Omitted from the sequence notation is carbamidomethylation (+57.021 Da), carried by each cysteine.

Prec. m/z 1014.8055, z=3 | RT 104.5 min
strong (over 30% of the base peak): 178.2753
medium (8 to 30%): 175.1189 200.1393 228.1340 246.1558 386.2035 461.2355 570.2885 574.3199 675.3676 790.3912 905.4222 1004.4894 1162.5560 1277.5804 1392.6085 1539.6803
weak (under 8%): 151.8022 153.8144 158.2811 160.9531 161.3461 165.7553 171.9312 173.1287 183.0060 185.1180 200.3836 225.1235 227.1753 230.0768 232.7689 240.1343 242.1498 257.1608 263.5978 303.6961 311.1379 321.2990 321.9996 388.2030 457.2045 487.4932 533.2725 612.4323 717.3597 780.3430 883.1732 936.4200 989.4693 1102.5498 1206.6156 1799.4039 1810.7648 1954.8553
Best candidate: NLDNIFGSQIIQCFDDGTVDDTLGEQK (high)
Chemical formula: C129H200N34O49S
Calculated mass: 3041.3924 Da
Error: +0.7 ppm
Bond coverage: 16 of 26
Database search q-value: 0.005
From protein: Cell division control protein 45 (CDC45, Q08032)
Protein's organism: Saccharomyces cerevisiae
Order not shown by the fragments: N1-L2, D3-N4, G7-Q9, I11-C13, G17-T18, G24-K27
Interpreted peaks: a2 200.1393, int(II) 227.1753, b2 228.1340, int(DN) 230.0768, int(QI) 242.1498, y2-H2O 257.1608, y3-H2O 386.2035, b4 457.2045, y4 461.2355, b5 570.2885, y5 574.3199, y6 675.3676, b6 717.3597, y7 790.3912, y8 905.4222, b9 989.4693, y9 1004.4894, b10 1102.5498, y11 1162.5560, y12 1277.5804, y13 1392.6085, y14 1539.6803

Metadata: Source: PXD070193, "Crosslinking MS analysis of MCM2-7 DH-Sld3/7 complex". Sample organism: Saccharomyces cerevisiae. Experimental condition: run type: fraction series; material: purified MCM2-7 double hexamer-Sld3/Sld7 protein complex; treatment: BS3 crosslinking; dose: 5 mM BS3; extract: tryptic peptides, size exclusion enriched crosslinked peptides; fraction: SEC fraction 10. Proteins were digested with trypsin. The experiment used Orbitrap Fusion Lumos as its mass spectrometer.